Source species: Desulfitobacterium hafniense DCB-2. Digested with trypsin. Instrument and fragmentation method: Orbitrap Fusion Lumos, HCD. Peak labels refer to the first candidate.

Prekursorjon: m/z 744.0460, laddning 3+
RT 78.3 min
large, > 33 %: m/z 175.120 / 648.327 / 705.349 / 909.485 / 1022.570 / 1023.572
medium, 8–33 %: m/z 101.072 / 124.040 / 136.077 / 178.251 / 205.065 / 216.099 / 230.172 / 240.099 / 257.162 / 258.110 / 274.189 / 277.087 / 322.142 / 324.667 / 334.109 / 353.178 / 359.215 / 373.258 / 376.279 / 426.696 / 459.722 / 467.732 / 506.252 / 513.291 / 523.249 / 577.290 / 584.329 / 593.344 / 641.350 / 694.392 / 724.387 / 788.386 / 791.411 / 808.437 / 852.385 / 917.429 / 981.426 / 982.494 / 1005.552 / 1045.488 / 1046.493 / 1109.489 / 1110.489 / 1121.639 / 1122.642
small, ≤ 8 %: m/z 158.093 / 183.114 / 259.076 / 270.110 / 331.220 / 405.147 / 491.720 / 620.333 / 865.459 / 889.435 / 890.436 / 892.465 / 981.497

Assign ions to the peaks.
y1 +R at 175.120, y2 +V at 274.189, y3 +V at 373.258, y5 +GY at 593.344, y6 +T at 694.392, y7 +N at 808.437, y8 +T at 909.485, y9 +L at 1022.570, y10 +V at 1121.639, b1 +(tmt)-E at 359.215, b2 +M(ox) at 506.252, b3 +A at 577.290, b4 +A at 648.327, b5 +G at 705.349, b6 +M(ox) at 852.385, b7 +E at 981.426, b8 +Q at 1109.489, y1-NH3 at 158.093, y2-NH3 at 257.162, y7-NH3 at 791.411, y8-NH3 at 892.465, y9-NH3 at 1005.552, b3-CH4SO at 513.291, b4-CH4SO at 584.329, b5-CH4SO at 641.350, b6-CH4SO at 788.386, b7-CH4SO at 917.429, b8-CH4SO at 1045.488, a1 at 331.220, a4 at 620.333, int GM(ox) at 205.065, int TN at 216.099, int EQ-H2O at 240.099, int EQ at 258.110, int M(ox)E-H2O at 259.076, int M(ox)E at 277.087, int TGY at 322.142, int GM(ox)E at 334.109, int M(ox)EQ at 405.147, Q immonium at 101.072, Y immonium at 136.077, cleaved tag at 230.172, y9 iso1 at 1023.572, b8-CH4SO iso1 at 1046.493

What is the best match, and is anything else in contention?
(tmt)-EM(ox)AAGM(ox)EQVLTNTGYVVR
Estimated confidence: confident

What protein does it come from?
Methyl-accepting chemotaxis sensory transducer with Cache sensor (Dhaf_0078, B8FY42), residues 340 to 357.